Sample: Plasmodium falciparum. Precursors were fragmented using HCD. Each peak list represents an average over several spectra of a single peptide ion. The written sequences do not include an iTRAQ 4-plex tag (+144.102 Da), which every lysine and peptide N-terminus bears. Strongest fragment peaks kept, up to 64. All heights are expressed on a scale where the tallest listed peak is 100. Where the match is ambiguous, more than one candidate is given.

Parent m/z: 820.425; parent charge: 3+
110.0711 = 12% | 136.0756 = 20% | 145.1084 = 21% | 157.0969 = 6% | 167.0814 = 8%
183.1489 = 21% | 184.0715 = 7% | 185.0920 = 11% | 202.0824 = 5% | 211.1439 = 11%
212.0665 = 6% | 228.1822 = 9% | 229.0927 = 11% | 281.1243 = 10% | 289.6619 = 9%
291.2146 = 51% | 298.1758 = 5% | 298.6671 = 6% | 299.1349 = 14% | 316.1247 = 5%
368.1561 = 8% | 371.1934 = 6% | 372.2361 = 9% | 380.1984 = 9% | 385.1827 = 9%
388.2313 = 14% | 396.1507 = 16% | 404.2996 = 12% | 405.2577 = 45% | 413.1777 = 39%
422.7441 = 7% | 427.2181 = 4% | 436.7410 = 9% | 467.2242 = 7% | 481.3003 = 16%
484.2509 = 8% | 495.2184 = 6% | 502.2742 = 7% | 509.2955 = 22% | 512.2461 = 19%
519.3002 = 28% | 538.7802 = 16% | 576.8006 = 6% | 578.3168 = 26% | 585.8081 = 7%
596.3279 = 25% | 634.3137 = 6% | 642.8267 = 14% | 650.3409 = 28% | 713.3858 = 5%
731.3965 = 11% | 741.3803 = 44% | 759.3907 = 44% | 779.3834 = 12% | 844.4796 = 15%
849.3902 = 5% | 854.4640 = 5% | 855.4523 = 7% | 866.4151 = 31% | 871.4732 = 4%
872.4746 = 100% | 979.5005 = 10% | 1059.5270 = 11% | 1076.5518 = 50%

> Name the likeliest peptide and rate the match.
LNHSYIPSNNVPLSEMNNK 0.99

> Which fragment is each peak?
y1: 291.2146
y2: 405.2577
y3: 519.3002
y4: 650.3409
y5: 779.3834
y6: 866.4151
y7: 979.5005
y8: 1076.5518
y8 2+: 538.7802
b2: 372.2361
b3: 509.2955
b4: 596.3279
b4 2+: 298.6671
b5: 759.3907
b5 2+: 380.1984
b6: 872.4746
b6 2+: 436.7410
b9 2+: 585.8081
b10 2+: 642.8267
y2-NH3: 388.2313
y3-NH3: 502.2742
y6-NH3: 849.3902
y8-NH3: 1059.5270
b4-H2O: 578.3168
b4-H2O 2+: 289.6619
b5-H2O: 741.3803
b5-H2O 2+: 371.1934
b6-H2O: 854.4640
b6-NH3: 855.4523
b9-H2O 2+: 576.8006
b10-NH3 2+: 634.3137
a3: 481.3003
a5: 731.3965
a6: 844.4796
int(PS-CO): 157.0969
int(PS-H2O): 167.0814
int(IP-CO): 183.1489
int(SN-H2O): 184.0715
int(PS): 185.0920
int(SN): 202.0824
int(IP): 211.1439
int(NN): 229.0927
int(PSN-H2O): 281.1243
int(IPS): 298.1758
int(PSN): 299.1349
int(SNN): 316.1247
int(PSNN): 413.1777
int(PLSE): 427.2181
int(PSNNV): 512.2461
imm H: 110.0711
imm Y: 136.0756
whole tag: 145.1084

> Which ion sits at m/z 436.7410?
It is b6 2+ at m/z 436.7410: the first 6 residues (LNHSYI), charge 2+.

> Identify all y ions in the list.
y1, y2, y3, y4, y5, y6, y7 and y8.

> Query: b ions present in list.
b2, b3, b4, b5, b6, b9 and b10.